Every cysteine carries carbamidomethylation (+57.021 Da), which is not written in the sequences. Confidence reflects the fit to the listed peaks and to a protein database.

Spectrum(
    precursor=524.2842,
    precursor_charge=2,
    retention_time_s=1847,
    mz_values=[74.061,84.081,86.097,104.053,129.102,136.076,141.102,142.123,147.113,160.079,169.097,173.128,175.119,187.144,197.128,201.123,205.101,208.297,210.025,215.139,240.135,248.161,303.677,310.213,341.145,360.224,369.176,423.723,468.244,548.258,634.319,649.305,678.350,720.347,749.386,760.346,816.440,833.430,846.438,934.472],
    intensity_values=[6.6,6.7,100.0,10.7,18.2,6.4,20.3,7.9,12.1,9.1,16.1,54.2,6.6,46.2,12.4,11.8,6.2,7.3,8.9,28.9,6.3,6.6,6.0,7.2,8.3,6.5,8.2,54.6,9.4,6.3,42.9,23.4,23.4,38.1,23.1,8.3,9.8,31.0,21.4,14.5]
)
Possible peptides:
* ITIATNMAGR: 99%
Elemental formula: C43H78N14O14S
Mass error: -0.4 ppm
Intensity explained: 45%
Precursor neutral mass: 1046.554 Da
Order not shown by the fragments: N6-A8
Marked peaks: 86.097 (L/I immonium), 187.144 (a(2)), 720.347 (y(7)), 833.430 (y(8)), 215.139 (b(2)), 649.305 (y(6)), 934.472 (y(9)), 197.128 (b(2)-H2O), 104.053 (M immonium), 816.440 (b(8)), 310.213 (b(3)-H2O), 74.061 (T immonium), 175.119 (y(1)), 548.258 (y(5))

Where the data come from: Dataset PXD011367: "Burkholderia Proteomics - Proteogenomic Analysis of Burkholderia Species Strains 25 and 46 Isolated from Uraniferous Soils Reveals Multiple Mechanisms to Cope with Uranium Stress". The sample comes from Burkholderia sp. H5.7(2011). Experimental condition: strain: SRS-46; genome: SAMN08567954; material: cells; treatment: untreated (no uranium); dose: 0 µM uranium; time: 1 day; medium: 4 M medium with 0.04% yeast extract. Enzyme used for proteolysis: trypsin. Which instrument? Q Exactive.